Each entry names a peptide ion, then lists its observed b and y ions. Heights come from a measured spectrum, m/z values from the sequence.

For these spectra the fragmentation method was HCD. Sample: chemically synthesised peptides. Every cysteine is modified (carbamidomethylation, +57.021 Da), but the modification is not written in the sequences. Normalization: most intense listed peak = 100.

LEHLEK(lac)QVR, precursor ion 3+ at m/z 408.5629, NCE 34
-----
175.119 -- 82 [y1]
243.134 -- 6 [b2]
274.187 -- 68 [y2]
301.685 -- 3 [y4^2+]
380.193 -- 95 [b3]
402.246 -- 71 [y3]
411.721 -- 3 [b6^2+]
491.277 -- 28 [y7^2+]
493.277 -- 19 [b4]
555.799 -- 3 [y8^2+]
602.362 -- 59 [y4]
622.320 -- 19 [b5]
731.405 -- 80 [y5]
822.436 -- 5 [b6]
844.489 -- 100 [y6]
-----

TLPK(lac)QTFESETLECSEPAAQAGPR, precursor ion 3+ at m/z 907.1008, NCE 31
-----
165.100 -- 1 [y3^2+]
175.119 -- 5 [y1]
215.139 -- 19 [b2]
264.648 -- 1 [y5^2+]
272.172 -- 6 [y2]
312.192 -- 1 [b3]
329.193 -- 12 [y3]
384.212 -- 22 [y8^2+]
400.230 -- 10 [y4]
444.745 -- 1 [b7^2+]
492.249 -- 1 [y10^2+]
509.266 -- 3 [b8^2+]
512.308 -- 4 [b4]
528.289 -- 10 [y5]
572.264 -- 1 [y11^2+]
599.326 -- 12 [y6]
617.304 -- 2 [b10^2+]
640.366 -- 4 [b5]
667.827 -- 2 [b11^2+]
670.363 -- 6 [y7]
724.369 -- 3 [b12^2+]
741.414 -- 5 [b6]
767.416 -- 100 [y8]
868.906 -- 1 [b14^2+]
888.483 -- 2 [b7]
896.458 -- 15 [y9]
912.422 -- 1 [b15^2+]
976.943 -- 1 [b16^2+]
983.490 -- 20 [y10]
1017.525 -- 5 [b8]
1025.470 -- 1 [b17^2+]
1060.988 -- 1 [b18^2+]
1104.557 -- 2 [b9]
1143.521 -- 1 [y11]
1233.600 -- 3 [b10]
1253.082 -- 1 [y22^2+]
1334.647 -- 1 [b11]
1447.731 -- 1 [b12]
-----

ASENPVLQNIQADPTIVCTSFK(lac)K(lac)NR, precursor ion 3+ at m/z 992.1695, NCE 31
-----
159.076 -- 33 [b2]
175.119 -- 42 [y1]
289.162 -- 70 [y2]
402.162 -- 21 [b4]
418.735 -- 13 [y5^2+]
489.278 -- 87 [y3]
499.215 -- 18 [b5]
598.283 -- 59 [b6]
689.394 -- 41 [y4]
711.367 -- 36 [b7]
836.462 -- 67 [y5]
839.426 -- 25 [b8]
923.495 -- 89 [y6]
953.469 -- 22 [b9]
1024.542 -- 100 [y7]
1066.553 -- 26 [b10]
1184.573 -- 2 [y8]
1189.113 -- 5 [y19^2+]
1194.611 -- 8 [b11]
1265.648 -- 27 [b12]
1344.195 -- 2 [y22^2+]
1380.675 -- 27 [b13]
-----

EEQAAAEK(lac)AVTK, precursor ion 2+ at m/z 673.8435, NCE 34
-----
147.113 -- 57 [y1]
248.160 -- 43 [y2]
259.092 -- 18 [b2]
347.229 -- 32 [y3]
374.216 -- 2 [y6^2+]
387.151 -- 26 [b3]
409.735 -- 5 [y7^2+]
418.266 -- 39 [y4]
445.253 -- 2 [y8^2+]
458.188 -- 9 [b4]
529.225 -- 4 [b5]
600.262 -- 8 [b6]
618.382 -- 43 [y5]
747.425 -- 49 [y6]
818.462 -- 100 [y7]
889.499 -- 98 [y8]
960.536 -- 63 [y9]
1000.458 -- 2 [b9]
1088.595 -- 12 [y10]
1200.574 -- 3 [b11]
1217.637 -- 4 [y11]
-----